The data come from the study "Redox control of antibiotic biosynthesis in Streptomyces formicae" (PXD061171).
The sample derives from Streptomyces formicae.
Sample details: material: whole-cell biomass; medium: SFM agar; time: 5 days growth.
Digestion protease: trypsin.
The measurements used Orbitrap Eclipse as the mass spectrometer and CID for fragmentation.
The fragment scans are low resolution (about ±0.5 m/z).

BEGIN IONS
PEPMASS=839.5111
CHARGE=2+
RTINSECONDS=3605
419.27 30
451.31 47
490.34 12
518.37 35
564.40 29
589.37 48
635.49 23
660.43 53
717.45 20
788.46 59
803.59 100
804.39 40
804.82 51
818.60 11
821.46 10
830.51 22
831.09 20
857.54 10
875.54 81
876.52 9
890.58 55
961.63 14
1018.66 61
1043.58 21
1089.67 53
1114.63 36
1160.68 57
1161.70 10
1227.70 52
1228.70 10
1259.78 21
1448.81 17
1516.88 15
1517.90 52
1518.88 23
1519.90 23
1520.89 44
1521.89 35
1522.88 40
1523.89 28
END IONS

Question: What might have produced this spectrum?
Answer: [+304.2071]-NVAAGASPAALK[+304.2071] 99%

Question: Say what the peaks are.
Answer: 803.59 y(5) | 875.54 b(7) | 1018.66 y(8) | 788.46 b(6) | 1160.68 y(10) | 890.58 y(6) | 1089.67 y(9) | 660.43 b(4) | 1227.70 b(11) | 589.37 b(3) | 451.31 y(1) | 804.39 y(5) 13C | 1114.63 b(10) | 518.37 b(2) | 419.27 b(1) | 564.40 y(2) | 635.49 y(3) | 830.51 precursor-H2O^2 | 1043.58 b(9) | 1259.78 y(11) | 717.45 b(5) | 961.63 y(7) | 490.34 a(2) | 857.54 b(7)-H2O | 1228.70 b(11) 13C | 1161.70 y(10) 13C | 876.52 b(7) 13C

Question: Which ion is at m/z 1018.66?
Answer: Peak m/z 1018.66 -> y(8): the last 8 residues (GASPAALK), charge 1+.

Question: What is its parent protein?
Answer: Chaperonin GroEL (groEL, A0A291QDT9), residues 105 to 116 (shared; other genes: 1).

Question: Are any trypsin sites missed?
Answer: Count: 0.

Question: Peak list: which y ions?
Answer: y1, y2, y3, y5, y6, y7, y8, y9, y10 and y11.